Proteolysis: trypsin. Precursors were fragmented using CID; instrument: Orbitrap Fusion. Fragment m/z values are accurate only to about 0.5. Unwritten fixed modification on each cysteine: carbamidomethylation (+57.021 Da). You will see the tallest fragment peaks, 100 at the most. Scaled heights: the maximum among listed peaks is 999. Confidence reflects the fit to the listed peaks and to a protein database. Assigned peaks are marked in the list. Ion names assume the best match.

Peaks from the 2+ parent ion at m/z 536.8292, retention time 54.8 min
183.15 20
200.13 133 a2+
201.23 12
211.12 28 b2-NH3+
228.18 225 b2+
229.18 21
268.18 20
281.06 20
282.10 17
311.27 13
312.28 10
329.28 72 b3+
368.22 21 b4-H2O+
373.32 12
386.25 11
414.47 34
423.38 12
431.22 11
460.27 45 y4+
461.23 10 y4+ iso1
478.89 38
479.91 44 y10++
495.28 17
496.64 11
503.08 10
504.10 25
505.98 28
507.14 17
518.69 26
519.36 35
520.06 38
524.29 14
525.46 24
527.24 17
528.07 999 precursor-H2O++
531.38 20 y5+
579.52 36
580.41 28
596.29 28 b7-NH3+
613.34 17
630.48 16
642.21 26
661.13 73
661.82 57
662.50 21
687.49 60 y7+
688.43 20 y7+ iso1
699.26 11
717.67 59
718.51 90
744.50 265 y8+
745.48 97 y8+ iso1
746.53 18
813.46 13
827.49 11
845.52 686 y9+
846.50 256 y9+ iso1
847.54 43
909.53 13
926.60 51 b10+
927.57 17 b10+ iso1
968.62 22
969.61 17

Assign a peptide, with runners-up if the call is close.
NLTGGVASLIK
Conf.: confident, 99%

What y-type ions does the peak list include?
y4, y5, y7, y8, y9 and y10.

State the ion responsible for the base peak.
m/z 528.07 is assigned as precursor-H2O++, that is, the whole peptide after loss of water.

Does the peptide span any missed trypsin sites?
No missed cleavages.

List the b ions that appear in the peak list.
b2, b3 and b10.